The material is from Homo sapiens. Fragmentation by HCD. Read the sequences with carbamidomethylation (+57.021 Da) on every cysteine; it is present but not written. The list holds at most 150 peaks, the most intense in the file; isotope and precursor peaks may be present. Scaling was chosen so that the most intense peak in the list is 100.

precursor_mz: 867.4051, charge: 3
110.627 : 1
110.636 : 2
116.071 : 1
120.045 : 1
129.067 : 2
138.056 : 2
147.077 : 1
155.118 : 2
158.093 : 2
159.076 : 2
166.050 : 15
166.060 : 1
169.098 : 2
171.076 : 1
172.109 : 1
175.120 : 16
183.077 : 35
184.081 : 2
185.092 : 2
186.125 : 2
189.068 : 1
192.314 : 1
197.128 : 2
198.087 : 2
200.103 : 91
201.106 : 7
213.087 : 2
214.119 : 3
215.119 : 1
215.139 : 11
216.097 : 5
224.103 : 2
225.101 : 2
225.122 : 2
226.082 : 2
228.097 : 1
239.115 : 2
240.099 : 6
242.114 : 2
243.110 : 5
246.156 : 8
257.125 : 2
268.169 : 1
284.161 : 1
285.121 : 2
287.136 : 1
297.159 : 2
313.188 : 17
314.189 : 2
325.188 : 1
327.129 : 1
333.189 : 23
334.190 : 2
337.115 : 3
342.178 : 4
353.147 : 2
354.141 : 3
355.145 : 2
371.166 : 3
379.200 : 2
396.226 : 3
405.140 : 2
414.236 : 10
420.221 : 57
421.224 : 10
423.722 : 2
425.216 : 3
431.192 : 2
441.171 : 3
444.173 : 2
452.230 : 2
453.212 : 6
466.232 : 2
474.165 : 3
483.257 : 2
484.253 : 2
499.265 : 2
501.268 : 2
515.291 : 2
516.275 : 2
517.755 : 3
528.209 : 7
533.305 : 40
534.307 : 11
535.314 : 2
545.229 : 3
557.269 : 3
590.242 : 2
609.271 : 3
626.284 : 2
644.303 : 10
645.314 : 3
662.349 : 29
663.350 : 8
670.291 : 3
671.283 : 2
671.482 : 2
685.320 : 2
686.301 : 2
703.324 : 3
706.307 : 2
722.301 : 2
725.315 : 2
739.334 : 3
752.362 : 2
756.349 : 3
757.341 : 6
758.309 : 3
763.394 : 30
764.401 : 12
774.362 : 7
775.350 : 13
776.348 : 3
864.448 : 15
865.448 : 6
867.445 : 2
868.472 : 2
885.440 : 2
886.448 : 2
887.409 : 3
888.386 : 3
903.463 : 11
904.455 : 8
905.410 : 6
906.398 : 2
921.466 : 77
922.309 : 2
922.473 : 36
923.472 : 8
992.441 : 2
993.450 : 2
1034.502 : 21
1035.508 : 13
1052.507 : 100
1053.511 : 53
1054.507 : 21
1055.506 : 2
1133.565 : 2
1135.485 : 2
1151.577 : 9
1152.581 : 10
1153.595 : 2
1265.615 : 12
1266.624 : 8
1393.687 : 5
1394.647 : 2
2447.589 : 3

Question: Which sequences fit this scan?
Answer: AQITSSDAMSSQQNVMGTTEISSAR
How sure: confident, 99%

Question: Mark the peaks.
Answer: 158.093 [y1-NH3] | 159.076 [int. GT] | 172.109 [a2] | 175.120 [y1] | 183.077 [b2-NH3] | 184.081 [b2-NH3 isotope] | 186.125 [int. NV-CO] | 189.068 [int. MG] | 197.128 [int. IT-H2O] | 198.087 [int. SQ-H2O] | 200.103 [b2] | 201.106 [b2 isotope] | 214.119 [int. NV] | 215.139 [int. IT] | 216.097 [int. SQ] | 243.110 [int. QN] | 246.156 [y2] | 257.125 [int. QQ] | 313.188 [b3] | 314.189 [b3 isotope] | 333.189 [y3] | 334.190 [y3 isotope] | 342.178 [int. QNV] | 371.166 [int. QQN] | 396.226 [b4-H2O] | 414.236 [b4] | 420.221 [y4] | 421.224 [y4 isotope] | 423.722 [y8-H2O++] | 431.192 [int. SSQQ] | 452.230 [y9-H2O++] | 483.257 [b5-H2O] | 501.268 [b5] | 515.291 [y5-H2O] | 516.275 [y5-NH3] | 517.755 [y10-H2O++] | 533.305 [y5] | 534.307 [y5 isotope] | 535.314 [y5 2nd isotope] | 662.349 [y6] | 663.350 [y6 isotope] | 685.320 [b7-H2O] | 686.301 [b7-NH3] | 703.324 [b7] | 752.362 [y14-H2O++] | 756.349 [b8-H2O] | 757.341 [b8-NH3] | 763.394 [y7] | 764.401 [y7 isotope] | 774.362 [b8] | 864.448 [y8] | 865.448 [y8 isotope] | 888.386 [b9-NH3] | 903.463 [y9-H2O] | 905.410 [b9] | 921.466 [y9] | 922.473 [y9 isotope] | 923.472 [y9 2nd isotope] | 992.441 [b10] | 993.450 [b10 isotope] | 1034.502 [y10-H2O] | 1035.508 [y10-H2O isotope] | 1052.507 [y10] | 1053.511 [y10 isotope] | 1054.507 [y10 2nd isotope] | 1055.506 [y10 3rd isotope] | 1133.565 [y11-H2O] | 1151.577 [y11] | 1152.581 [y11 isotope] | 1265.615 [y12] | 1266.624 [y12 isotope] | 1393.687 [y13]

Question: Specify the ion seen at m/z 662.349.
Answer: The identity of the m/z 662.349 peak is y6: the last 6 residues (EISSAR), charge 1+.

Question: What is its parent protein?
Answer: Alsin (ALS2, Q96Q42), residues 310 to 334.